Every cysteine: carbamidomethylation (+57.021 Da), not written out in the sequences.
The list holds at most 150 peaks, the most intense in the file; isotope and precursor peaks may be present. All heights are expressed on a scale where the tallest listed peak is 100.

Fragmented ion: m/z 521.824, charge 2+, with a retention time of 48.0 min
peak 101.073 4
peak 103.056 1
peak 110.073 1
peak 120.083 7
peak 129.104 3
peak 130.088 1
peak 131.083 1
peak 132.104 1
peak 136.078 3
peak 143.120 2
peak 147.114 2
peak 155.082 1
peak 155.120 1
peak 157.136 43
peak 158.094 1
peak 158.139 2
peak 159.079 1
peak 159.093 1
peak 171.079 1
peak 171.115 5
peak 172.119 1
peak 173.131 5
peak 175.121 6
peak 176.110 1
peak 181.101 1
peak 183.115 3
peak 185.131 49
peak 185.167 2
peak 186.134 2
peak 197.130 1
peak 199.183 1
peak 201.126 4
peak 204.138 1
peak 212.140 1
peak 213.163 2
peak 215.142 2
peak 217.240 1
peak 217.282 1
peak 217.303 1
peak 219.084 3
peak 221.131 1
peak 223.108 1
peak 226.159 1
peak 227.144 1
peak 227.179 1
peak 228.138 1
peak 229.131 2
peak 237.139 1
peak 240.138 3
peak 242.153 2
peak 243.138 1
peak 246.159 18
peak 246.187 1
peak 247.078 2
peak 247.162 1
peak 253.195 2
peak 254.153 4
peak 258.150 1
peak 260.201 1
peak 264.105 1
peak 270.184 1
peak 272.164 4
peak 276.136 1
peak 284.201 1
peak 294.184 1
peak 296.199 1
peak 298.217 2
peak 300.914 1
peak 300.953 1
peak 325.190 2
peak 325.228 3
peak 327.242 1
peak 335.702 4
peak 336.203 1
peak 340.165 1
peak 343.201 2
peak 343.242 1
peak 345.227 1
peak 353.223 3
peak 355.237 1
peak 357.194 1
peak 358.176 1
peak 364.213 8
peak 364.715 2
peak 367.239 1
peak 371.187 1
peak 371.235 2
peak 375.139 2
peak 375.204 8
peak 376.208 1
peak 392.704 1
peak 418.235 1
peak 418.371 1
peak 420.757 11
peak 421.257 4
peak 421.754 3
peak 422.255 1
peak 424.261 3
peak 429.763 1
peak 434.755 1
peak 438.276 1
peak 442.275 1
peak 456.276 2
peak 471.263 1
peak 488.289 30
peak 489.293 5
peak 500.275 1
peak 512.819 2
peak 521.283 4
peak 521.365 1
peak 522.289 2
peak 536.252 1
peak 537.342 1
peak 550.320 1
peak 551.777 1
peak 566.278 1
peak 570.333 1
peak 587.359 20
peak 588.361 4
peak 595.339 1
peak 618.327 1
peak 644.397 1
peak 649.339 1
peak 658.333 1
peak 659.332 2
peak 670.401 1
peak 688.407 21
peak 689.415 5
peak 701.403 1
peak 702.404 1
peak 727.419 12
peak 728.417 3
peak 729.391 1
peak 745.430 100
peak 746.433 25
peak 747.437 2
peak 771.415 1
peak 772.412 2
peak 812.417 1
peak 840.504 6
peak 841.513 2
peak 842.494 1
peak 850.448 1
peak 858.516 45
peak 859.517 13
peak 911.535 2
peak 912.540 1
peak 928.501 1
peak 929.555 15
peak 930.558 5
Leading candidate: LALGTVIEAR (tentative, 50%); LAIGTVIEAR (tentative, 50%)
These differ only by I and L, which have the same mass.
Neutral mass: 1041.633 Da
Identified fragments for the first candidate: 175.121 is y1, 246.159 is y2, 375.204 is y3, 488.289 is y4, 587.359 is y5, 294.184 is y5^2, 688.407 is y6, 745.430 is y7, 858.516 is y8, 429.763 is y8^2, 929.555 is y9, 185.131 is b2, 298.217 is b3, 355.237 is b4, 158.094 is y1-NH3, 229.131 is y2-NH3, 357.194 is y3-H2O, 358.176 is y3-NH3, 471.263 is y4-NH3, 570.333 is y5-NH3, 670.401 is y6-H2O, 335.702 is y6-H2O^2, 727.419 is y7-H2O, 364.213 is y7-H2O^2, 840.504 is y8-H2O, 420.757 is y8-H2O^2, 911.535 is y9-H2O, 456.276 is y9-H2O^2, 438.276 is b5-H2O, 537.342 is b6-H2O, 157.136 is a2, 327.242 is a4, 512.819 is precursor-H2O^2, 131.083 is internal GT-CO, 143.120 is internal LG-CO, 159.079 is internal GT, 171.115 is internal LG, 173.131 is internal TV-CO, 183.115 is internal TV-H2O, 185.167 is internal VI-CO, 201.126 is internal TV, 213.163 is internal VI, 215.142 is internal IE-CO, 240.138 is internal GTV-H2O, 242.153 is internal ALG, 243.138 is internal IE, 254.153 is internal LGT-H2O, 258.150 is internal GTV, 272.164 is internal LGT, 343.201 is internal ALGT, 371.235 is internal LGTV, 158.139 is a2 iso1, 172.119 is internal LG iso1, 186.134 is b2 iso1, 247.162 is y2 iso1, 336.203 is y6-H2O^2 iso1, 364.715 is y7-H2O^2 iso1, 376.208 is y3 iso1, 421.257 is y8-H2O^2 iso1, 489.293 is y4 iso1, 588.361 is y5 iso1, 689.415 is y6 iso1, 728.417 is y7-H2O iso1, 746.433 is y7 iso1, 747.437 is y7 iso2, 841.513 is y8-H2O iso1, 859.517 is y8 iso1, 912.540 is y9-H2O iso1, 930.558 is y9 iso1

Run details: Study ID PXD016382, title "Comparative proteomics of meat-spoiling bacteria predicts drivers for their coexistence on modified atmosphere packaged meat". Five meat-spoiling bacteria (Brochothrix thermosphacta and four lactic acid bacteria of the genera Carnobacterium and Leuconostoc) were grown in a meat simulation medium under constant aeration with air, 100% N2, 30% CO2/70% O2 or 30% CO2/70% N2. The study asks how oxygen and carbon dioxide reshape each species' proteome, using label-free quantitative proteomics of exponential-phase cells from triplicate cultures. Sample details: material: bacterial cells; medium: meat simulation medium; time: exponential growth phase. Proteolysis: trypsin. Peptides were fragmented with HCD and the spectra were recorded on Q Exactive HF-X.